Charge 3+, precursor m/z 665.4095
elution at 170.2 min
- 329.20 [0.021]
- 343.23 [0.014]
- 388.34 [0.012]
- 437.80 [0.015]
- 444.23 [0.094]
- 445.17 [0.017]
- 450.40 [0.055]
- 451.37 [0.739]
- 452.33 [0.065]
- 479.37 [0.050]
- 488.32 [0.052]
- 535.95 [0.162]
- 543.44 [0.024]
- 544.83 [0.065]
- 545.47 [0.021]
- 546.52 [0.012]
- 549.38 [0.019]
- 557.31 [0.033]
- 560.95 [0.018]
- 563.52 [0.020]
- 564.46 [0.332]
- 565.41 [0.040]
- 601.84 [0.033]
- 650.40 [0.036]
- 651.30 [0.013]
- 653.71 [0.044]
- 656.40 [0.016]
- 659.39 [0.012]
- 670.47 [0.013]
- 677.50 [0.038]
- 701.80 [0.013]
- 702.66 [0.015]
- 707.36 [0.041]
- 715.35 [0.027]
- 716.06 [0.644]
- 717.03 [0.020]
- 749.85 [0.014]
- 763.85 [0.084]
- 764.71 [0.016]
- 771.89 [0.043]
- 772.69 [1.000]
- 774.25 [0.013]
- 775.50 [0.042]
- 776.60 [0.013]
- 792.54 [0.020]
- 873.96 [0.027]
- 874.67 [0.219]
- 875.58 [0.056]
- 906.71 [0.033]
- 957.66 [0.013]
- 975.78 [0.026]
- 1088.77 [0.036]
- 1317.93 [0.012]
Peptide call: [TMTpro]-EDILVTLNDLIK[TMTpro]
Certainty: very strong, 99%
Competing matches: none found
Mods: a TMTpro tag on the N-terminus and a TMTpro tag on K12; Elemental formula: C78[13C]14H158N16[15N]4O27; Precursor error: +5.5 ppm; Intensity explained: 81%; Bonds covered: 7 of 11; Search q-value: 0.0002; Protein match: Cytoskeleton-associated protein 2 (CKAP2, Q8WWK9); Protein positions: 441-452
Peaks accounted for:
- 329.20 [0.021] "unassigned"
- 343.23 [0.014] "unassigned"
- 388.34 [0.012] "unassigned"
- 437.80 [0.015] "unassigned"
- 444.23 [0.094] "unassigned"
- 445.17 [0.017] "unassigned"
- 450.40 [0.055] "unassigned"
- 451.37 [0.739] "y1"
- 452.33 [0.065] "y1 isotope"
- 479.37 [0.050] "b6-H2O++"
- 488.32 [0.052] "b6++"
- 535.95 [0.162] "b7-H2O++"
- 543.44 [0.024] "unassigned"
- 544.83 [0.065] "b7++"
- 545.47 [0.021] "unassigned"
- 546.52 [0.012] "unassigned"
- 549.38 [0.019] "b2"
- 557.31 [0.033] "unassigned"
- 560.95 [0.018] "unassigned"
- 563.52 [0.020] "unassigned"
- 564.46 [0.332] "y2"
- 565.41 [0.040] "y2 isotope"
- 601.84 [0.033] "unassigned"
- 650.40 [0.036] "b9-H2O++"
- 651.30 [0.013] "unassigned"
- 653.71 [0.044] "unassigned"
- 656.40 [0.016] "unassigned"
- 659.39 [0.012] "unassigned"
- 670.47 [0.013] "unassigned"
- 677.50 [0.038] "y3"
- 701.80 [0.013] "unassigned"
- 702.66 [0.015] "unassigned"
- 707.36 [0.041] "unassigned"
- 715.35 [0.027] "unassigned"
- 716.06 [0.644] "b10++"
- 717.03 [0.020] "unassigned"
- 749.85 [0.014] "unassigned"
- 763.85 [0.084] "b11-H2O++ or b11-NH3++"
- 764.71 [0.016] "unassigned"
- 771.89 [0.043] "unassigned"
- 772.69 [1.000] "b11++"
- 774.25 [0.013] "unassigned"
- 775.50 [0.042] "unassigned"
- 776.60 [0.013] "unassigned"
- 792.54 [0.020] "unassigned"
- 873.96 [0.027] "unassigned"
- 874.67 [0.219] "b5"
- 875.58 [0.056] "b5 isotope"
- 906.71 [0.033] "y5"
- 957.66 [0.013] "unassigned"
- 975.78 [0.026] "unassigned"
- 1088.77 [0.036] "b7"
- 1317.93 [0.012] "unassigned"

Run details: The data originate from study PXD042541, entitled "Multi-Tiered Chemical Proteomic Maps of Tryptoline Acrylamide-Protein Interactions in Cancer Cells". Species sampled: Homo sapiens. The sample: strain: Ramos; material: cells. Digestion of the proteins employed trypsin. Fragmentation method: CID. Fragment m/z values are accurate only to about 0.5.